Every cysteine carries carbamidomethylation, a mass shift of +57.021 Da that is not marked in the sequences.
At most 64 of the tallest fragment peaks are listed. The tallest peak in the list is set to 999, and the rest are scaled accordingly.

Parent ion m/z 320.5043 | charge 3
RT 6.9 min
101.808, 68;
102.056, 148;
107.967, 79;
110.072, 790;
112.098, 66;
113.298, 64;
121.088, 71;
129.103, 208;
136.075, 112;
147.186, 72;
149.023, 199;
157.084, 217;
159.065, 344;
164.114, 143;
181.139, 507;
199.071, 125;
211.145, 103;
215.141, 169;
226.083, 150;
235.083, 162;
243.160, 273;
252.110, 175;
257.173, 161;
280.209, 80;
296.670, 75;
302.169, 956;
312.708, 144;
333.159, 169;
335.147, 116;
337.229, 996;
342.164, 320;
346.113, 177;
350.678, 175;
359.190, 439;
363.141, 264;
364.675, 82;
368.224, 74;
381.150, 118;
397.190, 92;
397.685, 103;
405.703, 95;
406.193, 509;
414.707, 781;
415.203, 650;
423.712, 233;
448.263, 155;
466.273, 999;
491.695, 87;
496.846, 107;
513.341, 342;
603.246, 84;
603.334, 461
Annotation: y_4 (466.273) | y_3 (337.229) | y_5²⁺ (302.169) | imm(H) (110.072) | y_7-H2O²⁺ (414.707) | y_7-NH3²⁺ (415.203) | y_1 (181.139) | y_5 (603.334) | y_6²⁺ (359.190) | int(ENH-H2O) (363.141) | y_7²⁺ (423.712) | int(NH) (252.110) | y_6-NH3²⁺ (350.678) | a_2 (215.141) | y_4-H2O (448.263) | imm(E) (102.056) | y_1-NH3 (164.114) | int(ENH) (381.150) | y_2 (280.209)
Best hit: IENHEGVR[Label:13C(6)] - 99%
Chemical formula: C33[13C]6H64N14O14; Calculated monoisotopic mass: 958.4928 Da; Precursor mass error: -1.8 ppm; Matched intensity: 62%; Bond coverage: 7 of 7; Protein match: Pyruvate kinase PKM (PKM, P14618); Position in protein: 271-278; Taxon: Homo sapiens

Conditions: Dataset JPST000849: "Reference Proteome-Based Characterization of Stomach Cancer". The material is from Homo sapiens. Gastric cancer cell lysates mixed with a heavy SILAC-labelled reference proteome, digested, peptides fractionated, and fractions analysed by LC-MS/MS on a Q Exactive. Experimental condition: strain: MKN-45; material: cells; health: stomach cancer; fraction: fraction 7. Protein digestion was performed with trypsin. Mass spectrometer Q Exactive, fragmentation HCD.